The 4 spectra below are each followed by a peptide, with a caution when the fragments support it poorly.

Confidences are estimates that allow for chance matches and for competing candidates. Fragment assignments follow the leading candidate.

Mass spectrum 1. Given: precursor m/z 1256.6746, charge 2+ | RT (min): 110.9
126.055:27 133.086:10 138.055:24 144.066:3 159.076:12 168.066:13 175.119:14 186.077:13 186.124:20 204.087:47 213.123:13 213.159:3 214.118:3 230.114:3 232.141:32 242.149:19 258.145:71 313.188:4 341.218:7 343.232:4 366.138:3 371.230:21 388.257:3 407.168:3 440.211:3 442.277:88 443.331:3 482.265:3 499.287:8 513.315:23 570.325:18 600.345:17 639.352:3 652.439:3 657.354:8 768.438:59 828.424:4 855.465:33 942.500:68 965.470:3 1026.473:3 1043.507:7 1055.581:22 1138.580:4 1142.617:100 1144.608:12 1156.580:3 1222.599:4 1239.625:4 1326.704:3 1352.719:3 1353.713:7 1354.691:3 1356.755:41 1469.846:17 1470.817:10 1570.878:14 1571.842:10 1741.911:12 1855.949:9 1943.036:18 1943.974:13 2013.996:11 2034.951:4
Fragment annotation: 159.076 (b2), 175.119 (y1), 213.159 (internal VL), 230.114 (internal ASA), 232.141 (y2), 242.149 (internal LQ), 258.145 (b3), 313.188 (internal LQA), 341.218 (internal VLQ), 343.232 (a4), 371.230 (b4), 442.277 (y4), 482.265 (b5-NH3), 499.287 (b5), 513.315 (y5), 570.325 (b6), 600.345 (y6), 639.352 (b7-H2O), 657.354 (b7), 768.438 (y8), 828.424 (b9), 855.465 (y9), 942.500 (y10), 1026.473 (b11-NH3), 1043.507 (b11), 1055.581 (y11), 1138.580 (b12-H2O), 1142.617 (y12), 1239.625 (b13-H2O), 1352.719 (b14-H2O), 1353.713 (b14-NH3), 1356.755 (y14), 1469.846 (y15), 1570.878 (y16), 1943.036 (y20)
Interpretation: SAVLQASNGNTLTISISSPASAPIGR
Confidence in the match: almost certain
Molecular formula: C106H182N32O38 | Backbone bonds with an ion: 20 of 25 | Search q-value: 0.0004 | From protein: Protein-glutamine gamma-glutamyltransferase E (TGM3, Q08188) | Specificity: one end was not made by the enzyme

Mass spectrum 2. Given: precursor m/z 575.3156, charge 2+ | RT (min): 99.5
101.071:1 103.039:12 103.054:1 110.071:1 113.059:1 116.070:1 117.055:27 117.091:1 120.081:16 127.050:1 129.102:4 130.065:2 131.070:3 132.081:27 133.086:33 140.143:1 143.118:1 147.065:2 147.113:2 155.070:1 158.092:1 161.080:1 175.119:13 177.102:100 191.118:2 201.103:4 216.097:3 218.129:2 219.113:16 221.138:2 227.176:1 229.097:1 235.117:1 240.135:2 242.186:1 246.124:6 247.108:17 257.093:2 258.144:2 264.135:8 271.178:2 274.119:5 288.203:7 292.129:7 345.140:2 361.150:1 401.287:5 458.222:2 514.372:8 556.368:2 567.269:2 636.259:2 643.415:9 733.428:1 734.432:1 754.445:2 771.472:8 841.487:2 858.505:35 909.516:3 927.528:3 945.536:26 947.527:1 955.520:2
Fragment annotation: 101.071 (immonium Q), 120.081 (immonium F), 158.092 (y1-NH3), 175.119 (y1), 177.102 (a1), 216.097 (internal SQ), 227.176 (internal LI), 264.135 (a2), 271.178 (y2-NH3), 274.119 (b2-H2O), 288.203 (y2), 292.129 (b2), 345.140 (internal SQE), 361.150 (b3-H2O), 401.287 (y3), 458.222 (internal SQEL), 514.372 (y4), 636.259 (b5), 643.415 (y5), 754.445 (y6-NH3), 771.472 (y6), 858.505 (y7), 927.528 (y8-H2O), 945.536 (y8)
Interpretation: (cam)-FSSQELILR
Confidence in the match: highly likely
Molecular formula: C51H84N14O16 | Backbone bonds with an ion: 8 of 8 | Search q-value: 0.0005 | From protein: Protein-glutamine gamma-glutamyltransferase E (TGM3, Q08188)

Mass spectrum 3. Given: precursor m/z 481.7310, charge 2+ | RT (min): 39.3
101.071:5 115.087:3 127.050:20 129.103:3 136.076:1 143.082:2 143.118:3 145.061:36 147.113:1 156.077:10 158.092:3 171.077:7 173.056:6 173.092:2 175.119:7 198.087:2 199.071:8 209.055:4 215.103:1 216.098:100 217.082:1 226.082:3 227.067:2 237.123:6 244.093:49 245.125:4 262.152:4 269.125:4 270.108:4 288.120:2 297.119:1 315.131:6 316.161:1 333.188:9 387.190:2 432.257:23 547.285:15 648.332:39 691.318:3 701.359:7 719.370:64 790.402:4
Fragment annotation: 115.087 (internal AA-CO), 143.082 (internal AA), 145.061 (a1), 158.092 (y1-NH3), 173.056 (b1), 173.092 (internal AT), 175.119 (y1), 199.071 (internal TD-H2O), 215.103 (internal DV), 216.098 (a2), 217.082 (internal TD), 226.082 (b2-H2O), 244.093 (b2), 245.125 (y2-NH3), 262.152 (y2), 270.108 (internal ATD-H2O), 288.120 (internal ATD), 297.119 (b3-H2O), 315.131 (b3), 316.161 (y3-NH3), 333.188 (y3), 387.190 (y8-NH3²⁺), 432.257 (y4), 547.285 (y5), 648.332 (y6), 701.359 (y7-H2O), 719.370 (y7), 790.402 (y8)
Interpretation: (cam)-DAATDVASR
Confidence in the match: more likely than not
Also possible: D(cam)AATDVASR [less likely]
From protein: Protein-glutamine gamma-glutamyltransferase E (TGM3, Q08188)

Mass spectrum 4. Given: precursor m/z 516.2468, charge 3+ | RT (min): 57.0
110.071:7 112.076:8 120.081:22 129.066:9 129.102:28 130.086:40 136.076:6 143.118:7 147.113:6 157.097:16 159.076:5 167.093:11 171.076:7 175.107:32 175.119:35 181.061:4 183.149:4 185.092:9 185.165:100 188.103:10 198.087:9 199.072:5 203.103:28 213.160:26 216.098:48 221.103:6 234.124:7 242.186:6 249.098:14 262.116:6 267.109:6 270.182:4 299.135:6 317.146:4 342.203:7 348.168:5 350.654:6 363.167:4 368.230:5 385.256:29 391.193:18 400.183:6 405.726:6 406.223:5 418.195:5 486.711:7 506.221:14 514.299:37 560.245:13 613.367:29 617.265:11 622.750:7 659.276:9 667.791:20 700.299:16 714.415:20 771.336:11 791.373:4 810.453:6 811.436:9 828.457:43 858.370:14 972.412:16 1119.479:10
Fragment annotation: 110.071 (immonium H), 120.081 (immonium F), 175.119 (y1), 185.165 (a2), 213.160 (b2), 350.654 (y5²⁺), 363.167 (internal TNF), 391.193 (y3), 486.711 (y8²⁺), 506.221 (y4), 560.245 (y9²⁺), 617.265 (y10²⁺), 659.276 (y11-NH3²⁺), 667.791 (y11²⁺), 700.299 (y5), 771.336 (y6), 858.370 (y7), 972.412 (y8), 1119.479 (y9)
Interpretation: VITNFNSAH(cam)DTDR
Confidence in the match: highly likely
Molecular formula: C64H99N21O24 | Backbone bonds with an ion: 10 of 12 | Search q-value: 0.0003 | From protein: Protein-glutamine gamma-glutamyltransferase E (TGM3, Q08188)

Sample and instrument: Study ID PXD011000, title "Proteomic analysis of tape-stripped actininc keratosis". Sample species: Homo sapiens. Tape-stripped stratum corneum; RapiGest extraction with sonication and heating, TCEP reduction, iodoacetamide alkylation, trypsin digestion, Oasis HLB desalting; label-free LC-MS/MS on Q Exactive. Digestion was done with trypsin. Instrument = Q Exactive; fragmentation = HCD.